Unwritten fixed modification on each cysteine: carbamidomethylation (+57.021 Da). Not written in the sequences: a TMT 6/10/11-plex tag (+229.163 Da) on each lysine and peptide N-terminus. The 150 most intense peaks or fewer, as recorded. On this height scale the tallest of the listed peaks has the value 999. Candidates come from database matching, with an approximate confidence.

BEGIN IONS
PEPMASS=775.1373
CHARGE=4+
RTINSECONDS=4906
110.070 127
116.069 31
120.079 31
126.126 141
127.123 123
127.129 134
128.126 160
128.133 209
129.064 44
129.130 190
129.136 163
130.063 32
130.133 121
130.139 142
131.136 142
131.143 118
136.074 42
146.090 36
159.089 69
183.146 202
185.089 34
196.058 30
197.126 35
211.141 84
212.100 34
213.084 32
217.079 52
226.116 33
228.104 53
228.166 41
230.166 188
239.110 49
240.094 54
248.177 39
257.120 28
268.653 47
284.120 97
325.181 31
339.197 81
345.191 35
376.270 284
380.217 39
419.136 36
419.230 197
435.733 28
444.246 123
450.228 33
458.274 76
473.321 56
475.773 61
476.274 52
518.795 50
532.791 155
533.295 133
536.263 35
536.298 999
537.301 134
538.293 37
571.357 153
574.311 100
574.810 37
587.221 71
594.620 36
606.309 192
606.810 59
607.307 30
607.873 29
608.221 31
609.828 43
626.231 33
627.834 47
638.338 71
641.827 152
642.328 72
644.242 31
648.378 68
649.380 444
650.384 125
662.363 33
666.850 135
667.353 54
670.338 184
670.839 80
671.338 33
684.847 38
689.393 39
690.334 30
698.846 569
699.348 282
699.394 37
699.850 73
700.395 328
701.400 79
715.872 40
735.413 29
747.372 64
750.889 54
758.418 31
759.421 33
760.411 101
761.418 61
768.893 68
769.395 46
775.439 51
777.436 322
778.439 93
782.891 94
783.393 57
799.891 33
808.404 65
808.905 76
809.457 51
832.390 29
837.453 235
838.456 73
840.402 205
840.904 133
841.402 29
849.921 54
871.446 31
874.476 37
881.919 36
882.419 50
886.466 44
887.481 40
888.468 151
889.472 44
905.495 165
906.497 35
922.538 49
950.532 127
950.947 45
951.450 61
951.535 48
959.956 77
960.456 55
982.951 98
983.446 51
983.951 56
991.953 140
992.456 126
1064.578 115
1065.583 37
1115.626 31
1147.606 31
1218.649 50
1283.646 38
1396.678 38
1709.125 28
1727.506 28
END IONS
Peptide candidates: {"DIIEHLNM[+15.9949]AGGPADTSDPLQQICK": "99%"}
PTMs: oxidation on M8; Molecular formula: C126[13C]8H219N33[15N]2O44S2; Theoretical neutral mass: 3096.5626 Da; Backbone bonds with an ion: 20 of 23; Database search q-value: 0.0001; Stretches of unproven order: T15-D17, P18-L19
Ion assignments: imm H = 110.07, reporter = 126.13, reporter = 127.12, reporter = 127.13, reporter = 128.13, reporter = 128.13, int. AG = 129.06, reporter = 129.13, reporter = 129.14, reporter = 130.13, reporter = 130.14, reporter = 131.14, reporter = 131.14, int. PL-CO = 183.15, int. DP-CO = 185.09, int. PL = 211.14, int. GGP = 212.10, int. DP = 213.08, int. DT = 217.08, int. GPA = 226.12, tag ion = 230.17, int. QQ = 257.12, y2^2 = 268.65, int. PAD = 284.12, int. PLQ = 339.20, b1 = 345.19, y1 = 376.27, int. DTSD = 419.14, b5^2 = 419.23, b2 = 458.27, b6^2 = 475.77, b6^2 13C = 476.27, b7^2 = 532.79, b7^2 13C = 533.30, y2 = 536.30, y2 13C = 537.30, b3 = 571.36, int. PADTSD = 587.22, b8^2 = 606.31, b8^2 13C = 606.81, b8^2 13C2 = 607.31, b9^2 = 641.83, b9^2 13C = 642.33, y3 = 649.38, y3 13C = 650.38, b10^2 = 670.34, b10^2 13C = 670.84, b10^2 13C2 = 671.34, b11-NH3^2 = 690.33, b11^2 = 698.85, b11^2 13C = 699.35, b11^2 13C2 = 699.85, b4 = 700.40, b4 13C = 701.40, b12^2 = 747.37, y4-H2O = 759.42, y4-NH3 = 760.41, y4-NH3 13C = 761.42, y4 = 777.44, y4 13C = 778.44, b13^2 = 782.89, b13^2 13C = 783.39, a5 = 809.46, b5 = 837.45, b5 13C = 838.46, b14^2 = 840.40, b14^2 13C = 840.90, b14^2 13C2 = 841.40, b15-H2O^2 = 881.92, b15-NH3^2 = 882.42, y5-NH3 = 888.47, y5-NH3 13C = 889.47, y5 = 905.50, y5 13C = 906.50, a6 = 922.54, b6 = 950.53, b6 13C = 951.54, b17-H2O^2 = 982.95, b17-H2O^2 13C = 983.45, b17-H2O^2 13C2 = 983.95, b17^2 = 991.95, b17^2 13C = 992.46, b7 = 1064.58, b7 13C = 1065.58, y7 = 1115.63, b8-CH4SO = 1147.61, b9-CH4SO = 1218.65, b11 = 1396.68

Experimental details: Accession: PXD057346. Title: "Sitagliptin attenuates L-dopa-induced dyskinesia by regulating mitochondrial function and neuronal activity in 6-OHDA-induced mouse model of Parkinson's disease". The sample was taken from Mus musculus. Sample details: run type: fraction series; material: striatum; mixed conditions: vehicle + L-dopa and sitagliptin + L-dopa; fraction: fraction 01. Enzymatic digestion was performed using trypsin. Which instrument and fragmentation? Orbitrap Exploris 240 and HCD.